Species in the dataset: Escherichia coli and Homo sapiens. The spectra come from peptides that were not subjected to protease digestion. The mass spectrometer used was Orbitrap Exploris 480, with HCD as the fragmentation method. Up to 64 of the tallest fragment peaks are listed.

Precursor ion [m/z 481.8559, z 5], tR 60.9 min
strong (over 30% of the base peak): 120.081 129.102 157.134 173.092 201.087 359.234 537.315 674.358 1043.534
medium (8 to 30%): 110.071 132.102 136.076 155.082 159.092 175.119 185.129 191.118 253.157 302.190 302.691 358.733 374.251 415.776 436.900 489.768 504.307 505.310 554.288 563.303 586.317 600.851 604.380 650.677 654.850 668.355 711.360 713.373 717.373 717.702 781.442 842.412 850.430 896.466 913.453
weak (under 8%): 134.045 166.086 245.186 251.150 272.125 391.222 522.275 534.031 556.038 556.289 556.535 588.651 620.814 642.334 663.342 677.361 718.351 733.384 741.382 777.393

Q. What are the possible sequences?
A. AIAEAWARLDHKFDLMYAKR
Probability correct: 99%
Also possible: none in contention

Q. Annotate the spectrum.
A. {"157.134": "a2", "173.092": "internal-AE-28", "674.358": "y16^3+", "537.315": "y4", "201.087": "internal-AE", "1043.534": "y8", "120.081": "imm. F", "717.702": "y17^3+ M+1", "185.129": "b2", "668.355": "y5", "136.076": "imm. Y", "896.466": "y7", "110.071": "imm. H", "374.251": "y3", "650.677": "y15^3+", "436.900": "y10^3+", "654.850": "y10^2+", "781.442": "y6", "175.119": "y1", "717.373": "y17^3+", "586.317": "y9^2+", "159.092": "imm. W", "588.651": "y14^3+", "522.275": "y8^2+", "391.222": "y6^2+", "272.125": "internal-AEA"}

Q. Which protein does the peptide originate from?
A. Tubulin alpha-1A chain (TUBA1A, Q71U36, Homo sapiens), residues 383 to 402 (shared; other genes: 4).